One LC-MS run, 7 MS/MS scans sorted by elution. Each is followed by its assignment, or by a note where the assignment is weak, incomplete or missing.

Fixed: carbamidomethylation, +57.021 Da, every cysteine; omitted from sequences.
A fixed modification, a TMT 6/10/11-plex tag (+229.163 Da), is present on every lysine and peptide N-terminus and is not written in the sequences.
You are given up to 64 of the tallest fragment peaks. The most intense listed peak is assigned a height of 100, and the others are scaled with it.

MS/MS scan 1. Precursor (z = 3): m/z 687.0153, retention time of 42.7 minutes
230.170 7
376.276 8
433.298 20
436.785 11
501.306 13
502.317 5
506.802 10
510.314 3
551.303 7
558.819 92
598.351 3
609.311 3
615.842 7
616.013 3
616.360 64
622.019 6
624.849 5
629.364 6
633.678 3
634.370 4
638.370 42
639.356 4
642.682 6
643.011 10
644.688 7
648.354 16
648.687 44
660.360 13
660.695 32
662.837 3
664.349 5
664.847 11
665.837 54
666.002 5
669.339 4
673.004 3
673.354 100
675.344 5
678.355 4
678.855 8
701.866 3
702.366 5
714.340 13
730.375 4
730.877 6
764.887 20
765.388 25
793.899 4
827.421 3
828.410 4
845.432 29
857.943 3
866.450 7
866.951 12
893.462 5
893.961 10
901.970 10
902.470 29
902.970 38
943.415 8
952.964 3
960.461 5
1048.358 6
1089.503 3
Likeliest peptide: GVKEEDNDGGS[Phospho]GK (confident, 99%)
Ions assigned: {"whole tag": 230.170, "y(1)": 376.276, "y(2)": 433.298, "b(4)++": 436.785, "b(5)++": 501.306, "y(3)-H3PO4": 502.317, "b(6)++": 558.819, "b(7)++": 615.842, "y(5)-H3PO4": 616.360, "b(8)-H2O++": 664.349, "b(8)-NH3++": 664.847, "b(8)++": 673.354, "b(9)++": 701.866, "b(9)++ M+1": 702.366, "y(5)": 714.340, "b(10)++": 730.375, "b(10)++ M+1": 730.877, "b(11)-H3PO4++": 764.887, "b(11)-H3PO4++ M+1": 765.388, "y(7)-H3PO4": 845.432, "y(7)": 943.415, "y(8)-H3PO4": 960.461, "y(9)-H3PO4": 1089.503}

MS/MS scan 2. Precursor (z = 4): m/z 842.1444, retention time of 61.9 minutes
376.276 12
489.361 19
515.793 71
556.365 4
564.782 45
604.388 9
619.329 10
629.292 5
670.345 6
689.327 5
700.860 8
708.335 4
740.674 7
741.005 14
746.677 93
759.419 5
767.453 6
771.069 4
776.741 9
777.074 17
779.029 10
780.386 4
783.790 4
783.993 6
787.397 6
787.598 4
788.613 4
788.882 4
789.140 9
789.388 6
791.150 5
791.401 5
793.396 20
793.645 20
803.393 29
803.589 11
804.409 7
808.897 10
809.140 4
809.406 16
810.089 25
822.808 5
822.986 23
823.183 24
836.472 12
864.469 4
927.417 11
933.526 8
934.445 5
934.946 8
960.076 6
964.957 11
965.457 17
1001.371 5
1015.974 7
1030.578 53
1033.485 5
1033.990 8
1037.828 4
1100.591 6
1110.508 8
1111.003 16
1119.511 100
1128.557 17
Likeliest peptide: NVINNQSTHYGNQNDHGDPPS[Phospho]YDLK (confident, 99%)
Ions assigned: {"y(1)": 376.276, "y(2)": 489.361, "y(7)-H3PO4++": 515.793, "b(3)": 556.365, "y(7)++": 564.782, "y(3)": 604.388, "b(9)++": 619.329, "y(10)-H3PO4++": 670.345, "b(16)+++": 689.327, "b(10)++": 700.860, "b(17)+++": 708.335, "b(18)+++": 746.677, "y(4)": 767.453, "b(19)+++": 779.029, "y(5)-H3PO4": 836.472, "y(6)-H3PO4": 933.526, "y(5)": 934.445, "b(15)++": 964.957, "b(15)++ M+1": 965.457, "y(16)-H3PO4++": 1015.974, "y(7)-H3PO4": 1030.578, "b(16)++": 1033.485, "b(16)++ M+1": 1033.990, "b(8)": 1100.591, "b(18)-H2O++": 1110.508, "b(18)-NH3++": 1111.003, "b(18)++": 1119.511, "y(7)": 1128.557}

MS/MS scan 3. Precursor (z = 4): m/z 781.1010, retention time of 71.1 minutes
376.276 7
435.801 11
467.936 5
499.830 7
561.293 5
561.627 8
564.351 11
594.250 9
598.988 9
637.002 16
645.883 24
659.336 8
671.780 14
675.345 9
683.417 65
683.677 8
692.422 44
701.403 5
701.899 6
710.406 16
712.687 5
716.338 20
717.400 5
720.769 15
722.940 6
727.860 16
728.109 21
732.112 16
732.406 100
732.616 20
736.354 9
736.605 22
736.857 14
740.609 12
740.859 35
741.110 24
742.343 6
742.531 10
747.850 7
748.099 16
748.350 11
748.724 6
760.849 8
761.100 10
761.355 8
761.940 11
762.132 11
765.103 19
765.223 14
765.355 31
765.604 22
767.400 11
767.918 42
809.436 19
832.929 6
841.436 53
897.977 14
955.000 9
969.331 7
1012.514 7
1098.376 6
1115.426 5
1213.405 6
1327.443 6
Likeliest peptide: T[Phospho]NS[Phospho]YNEDNLM[Oxidation]DEYEQHKK (fairly confident, 90%)
Ions assigned: {"y(1)": 376.276, "y(3)++": 435.801, "y(4)++": 499.830, "y(9)+++": 561.293, "y(9)+++ M+1": 561.627, "y(5)++": 564.351, "b(3)-H3PO4": 594.250, "y(10)+++": 598.988, "y(11)+++": 637.002, "y(6)++": 645.883, "y(12)+++": 675.345, "y(7)-H2O++": 701.403, "y(7)-H2O++ M+1": 701.899, "y(7)++": 710.406, "prec-CH4SO++++": 765.103, "prec-CH4SO++++ M+1": 765.355, "prec-CH4SO++++ M+2": 765.604, "y(8)++": 767.918, "y(9)-CH4SO++": 809.436, "y(9)-NH3++": 832.929, "y(9)++": 841.436, "y(10)++": 897.977, "y(11)++": 955.000, "b(5)": 969.331, "y(12)++": 1012.514, "b(6)": 1098.376, "b(7)-H3PO4": 1115.426, "b(7)": 1213.405, "b(8)": 1327.443}

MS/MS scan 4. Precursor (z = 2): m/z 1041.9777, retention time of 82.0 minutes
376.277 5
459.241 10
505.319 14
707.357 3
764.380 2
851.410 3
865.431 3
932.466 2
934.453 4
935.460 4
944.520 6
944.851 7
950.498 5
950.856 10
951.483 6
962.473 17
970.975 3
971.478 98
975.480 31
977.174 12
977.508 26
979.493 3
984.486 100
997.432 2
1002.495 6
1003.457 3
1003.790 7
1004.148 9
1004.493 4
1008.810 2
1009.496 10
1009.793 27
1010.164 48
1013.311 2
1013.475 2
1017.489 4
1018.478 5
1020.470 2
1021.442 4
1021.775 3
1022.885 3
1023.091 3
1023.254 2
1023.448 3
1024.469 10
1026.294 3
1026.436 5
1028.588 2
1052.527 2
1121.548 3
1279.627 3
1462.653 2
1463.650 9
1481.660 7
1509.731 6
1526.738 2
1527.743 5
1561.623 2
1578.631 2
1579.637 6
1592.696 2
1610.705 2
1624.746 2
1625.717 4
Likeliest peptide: NDTFGSVTS[Phospho]MNDEK (leaning, 80%); else NDTFGSVT[Phospho]SMNDEK (doubtful, 5%)
The site of the modification is ambiguous.
Ions assigned under the best match: {"y(1)": 376.277, "b(2)": 459.241, "y(2)": 505.319, "b(4)": 707.357, "b(5)": 764.380, "b(6)": 851.410, "y(5)": 865.431, "b(7)-H2O": 932.466, "y(6)-H3PO4": 934.453, "y(6)-H3PO4 M+1": 935.460, "y(12)-H3PO4": 1526.738, "b(12)-NH3": 1561.623, "b(12)": 1578.631}

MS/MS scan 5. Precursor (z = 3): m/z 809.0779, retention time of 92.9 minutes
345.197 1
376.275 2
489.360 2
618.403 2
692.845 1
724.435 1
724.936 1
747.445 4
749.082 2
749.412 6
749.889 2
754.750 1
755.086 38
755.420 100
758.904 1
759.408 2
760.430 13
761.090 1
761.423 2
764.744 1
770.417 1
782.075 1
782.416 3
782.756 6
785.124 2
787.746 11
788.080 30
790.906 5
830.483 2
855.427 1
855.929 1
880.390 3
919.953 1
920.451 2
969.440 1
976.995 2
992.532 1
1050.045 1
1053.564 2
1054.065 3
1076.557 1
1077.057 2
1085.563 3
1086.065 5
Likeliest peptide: DENYEM[Oxidation]KIT[Phospho]EELK (fairly confident, 90%)
Ions assigned: {"b(1)": 345.197, "y(1)": 376.275, "y(2)": 489.360, "y(3)": 618.403, "b(7)++": 692.845, "y(8)-H3PO4++": 724.435, "y(8)-H3PO4++ M+1": 724.936, "y(4)": 747.445, "prec-CH4SO+++": 787.746, "b(9)-H3PO4++": 790.906, "y(5)-H3PO4": 830.483, "b(10)-H3PO4++": 855.427, "b(10)-H3PO4++ M+1": 855.929, "b(5)": 880.390, "b(11)-H3PO4++": 919.953, "b(11)-H3PO4++ M+1": 920.451}

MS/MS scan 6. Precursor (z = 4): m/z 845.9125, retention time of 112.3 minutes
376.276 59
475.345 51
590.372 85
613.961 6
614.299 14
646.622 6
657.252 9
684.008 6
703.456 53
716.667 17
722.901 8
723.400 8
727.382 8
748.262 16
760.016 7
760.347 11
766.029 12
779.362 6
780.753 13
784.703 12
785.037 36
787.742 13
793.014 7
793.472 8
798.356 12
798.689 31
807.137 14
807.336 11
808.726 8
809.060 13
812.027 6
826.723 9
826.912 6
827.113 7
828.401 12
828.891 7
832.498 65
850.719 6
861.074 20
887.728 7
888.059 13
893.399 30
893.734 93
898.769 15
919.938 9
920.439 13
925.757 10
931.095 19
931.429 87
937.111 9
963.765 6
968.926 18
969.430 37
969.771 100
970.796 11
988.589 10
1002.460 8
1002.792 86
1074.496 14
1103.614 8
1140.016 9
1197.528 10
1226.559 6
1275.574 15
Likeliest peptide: KDNEEHTNNNS[Phospho]DPIMDGVELDVK (leaning, 65%); else KDNEEHT[Phospho]NNNSDPIMDGVELDVK (doubtful, 25%)
The site of the modification is ambiguous.
Ions assigned under the best match: {"y(1)": 376.276, "y(2)": 475.345, "y(3)": 590.372, "y(4)": 703.456, "y(11)++": 722.901, "y(11)++ M+1": 723.400, "b(15)+++": 760.016, "b(15)+++ M+1": 760.347, "b(16)+++": 798.356, "b(16)+++ M+1": 798.689, "y(5)": 832.498, "b(19)+++": 893.399, "y(21)+++": 893.734, "b(12)-H3PO4++": 919.938, "b(12)-H3PO4++ M+1": 920.439, "b(20)+++": 931.095, "b(12)++": 968.926, "b(21)+++": 969.430, "b(21)+++ M+1": 969.771, "y(7)": 988.589, "b(22)+++": 1002.460, "y(8)": 1103.614}

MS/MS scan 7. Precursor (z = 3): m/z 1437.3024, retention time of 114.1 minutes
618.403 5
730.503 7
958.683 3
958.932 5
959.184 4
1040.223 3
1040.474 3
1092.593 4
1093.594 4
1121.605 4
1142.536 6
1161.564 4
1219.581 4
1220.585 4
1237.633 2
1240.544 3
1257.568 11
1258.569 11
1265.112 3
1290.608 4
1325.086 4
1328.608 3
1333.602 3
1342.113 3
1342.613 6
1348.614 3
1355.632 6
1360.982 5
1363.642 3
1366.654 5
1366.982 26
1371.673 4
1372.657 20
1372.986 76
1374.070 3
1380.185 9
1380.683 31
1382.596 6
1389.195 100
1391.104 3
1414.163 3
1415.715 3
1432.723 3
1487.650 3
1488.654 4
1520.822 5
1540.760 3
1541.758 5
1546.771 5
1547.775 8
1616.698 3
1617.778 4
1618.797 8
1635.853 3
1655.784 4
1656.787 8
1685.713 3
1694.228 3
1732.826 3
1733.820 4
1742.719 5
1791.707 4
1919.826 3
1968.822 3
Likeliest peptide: IFSEEENT[Phospho]EVESAENNHTNS[Phospho]LNPNESCDQIIK (doubtful, 20%); else IFS[Phospho]EEENTEVESAENNHTNS[Phospho]LNPNESCDQIIK (doubtful, 20%); else IFSEEENT[Phospho]EVES[Phospho]AENNHTNSLNPNESCDQIIK (doubtful, 15%); else IFS[Phospho]EEENTEVES[Phospho]AENNHTNSLNPNESCDQIIK (doubtful, 15%)
The site of the modification is ambiguous.
Ions assigned under the best match: {"y(4)": 730.503, "y(7)": 1092.593, "y(7) M+1": 1093.594, "b(8)-H3PO4": 1161.564, "y(19)-H3PO4++": 1219.581, "b(9)-H3PO4": 1290.608, "y(10)-NH3": 1415.715, "y(10)": 1432.723, "b(10)": 1487.650, "b(10) M+1": 1488.654, "y(11)": 1546.771, "y(11) M+1": 1547.775, "b(11)": 1616.698, "b(12)-H2O": 1685.713}

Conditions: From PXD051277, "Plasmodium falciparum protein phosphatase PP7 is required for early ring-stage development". Taxonomy: Plasmodium falciparum 3D7. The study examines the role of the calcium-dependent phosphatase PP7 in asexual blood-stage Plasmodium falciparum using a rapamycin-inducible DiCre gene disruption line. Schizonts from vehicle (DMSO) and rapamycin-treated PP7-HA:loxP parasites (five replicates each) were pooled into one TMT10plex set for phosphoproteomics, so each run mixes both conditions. Conditions of this sample: strain: 3D7 DiCre PP7-HA:loxP; material: schizonts (saponin-lysed parasite pellet); medium: RPMI 1640 with Albumax II in human erythrocytes; extract: SMOAC phosphopeptide enrichment, basic reversed-phase fractionation; tmt channels: vehicle (DMSO) vs rapamycin-induced PP7 disruption, 5 each; fraction: fraction 4. Proteolysis: trypsin. For these measurements the instrument was Orbitrap Eclipse and fragmentation was done by CID.